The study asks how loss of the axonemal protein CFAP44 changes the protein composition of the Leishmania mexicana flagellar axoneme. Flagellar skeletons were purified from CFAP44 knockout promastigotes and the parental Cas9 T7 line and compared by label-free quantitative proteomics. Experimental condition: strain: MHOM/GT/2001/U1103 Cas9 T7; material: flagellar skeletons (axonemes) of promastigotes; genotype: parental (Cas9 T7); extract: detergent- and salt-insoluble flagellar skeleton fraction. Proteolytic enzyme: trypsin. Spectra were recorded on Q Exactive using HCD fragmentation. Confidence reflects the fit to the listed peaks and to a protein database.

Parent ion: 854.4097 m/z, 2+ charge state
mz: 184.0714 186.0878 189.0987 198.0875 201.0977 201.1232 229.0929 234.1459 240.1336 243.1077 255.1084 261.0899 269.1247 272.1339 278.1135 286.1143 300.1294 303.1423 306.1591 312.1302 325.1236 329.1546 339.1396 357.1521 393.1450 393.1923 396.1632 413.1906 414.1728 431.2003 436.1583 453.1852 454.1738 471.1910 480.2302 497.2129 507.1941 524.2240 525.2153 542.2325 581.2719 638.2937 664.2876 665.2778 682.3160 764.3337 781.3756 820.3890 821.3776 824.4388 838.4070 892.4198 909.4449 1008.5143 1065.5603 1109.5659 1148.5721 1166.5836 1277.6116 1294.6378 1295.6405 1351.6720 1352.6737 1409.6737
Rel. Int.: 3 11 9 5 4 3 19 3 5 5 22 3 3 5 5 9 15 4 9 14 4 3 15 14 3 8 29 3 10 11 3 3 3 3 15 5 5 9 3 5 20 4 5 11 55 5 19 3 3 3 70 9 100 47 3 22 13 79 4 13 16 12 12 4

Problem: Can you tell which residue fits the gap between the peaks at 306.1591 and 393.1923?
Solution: Taking the difference yields 87.0332, in agreement with serine (S), residue mass 87.0320.

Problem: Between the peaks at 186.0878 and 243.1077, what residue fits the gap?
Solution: Here the gap is 57.0199, a match for glycine (G) with its residue mass of 57.0215.

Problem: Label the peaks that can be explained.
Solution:
| m/z | ion |
|---|---|
| 186.0878 | b3 |
| 201.1232 | internal TV |
| 229.0929 | internal GGGG |
| 243.1077 | b4 |
| 272.1339 | a5 |
| 300.1294 | b5 |
| 306.1591 | y2 |
| 329.1546 | a6 |
| 339.1396 | b6-18 |
| 357.1521 | b6 |
| 393.1923 | y3 |
| 396.1632 | b7-18 |
| 414.1728 | b7 |
| 480.2302 | y4 |
| 524.2240 | b8-18 |
| 542.2325 | b8 |
| 581.2719 | y5 |
| 682.3160 | y6 |
| 820.3890 | y8-18 |
| 821.3776 | y8-17 |
| 838.4070 | y8 |
| 892.4198 | y9-17 |
| 909.4449 | y9 |
| 1008.5143 | y10 |
| 1109.5659 | y11 |
| 1148.5721 | y12-18 |
| 1166.5836 | y12 |
| 1277.6116 | y13-17 |
| 1294.6378 | y13 |
| 1295.6405 | y13 iso1 |
| 1351.6720 | y14 |
| 1352.6737 | y14 iso1 |

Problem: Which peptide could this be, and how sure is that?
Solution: AGGGGGGQGTVAGVTTSSMR
Estimated confidence: firm

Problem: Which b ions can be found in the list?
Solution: b3, b4, b5, b6, b7 and b8.

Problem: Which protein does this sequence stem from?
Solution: Uncharacterized protein (LMXM_14_1220, E9APW9), residues 892 to 911.

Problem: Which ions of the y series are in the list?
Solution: y2, y3, y4, y5, y6, y8, y9, y10, y11, y12, y13 and y14.

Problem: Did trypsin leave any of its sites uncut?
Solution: None present.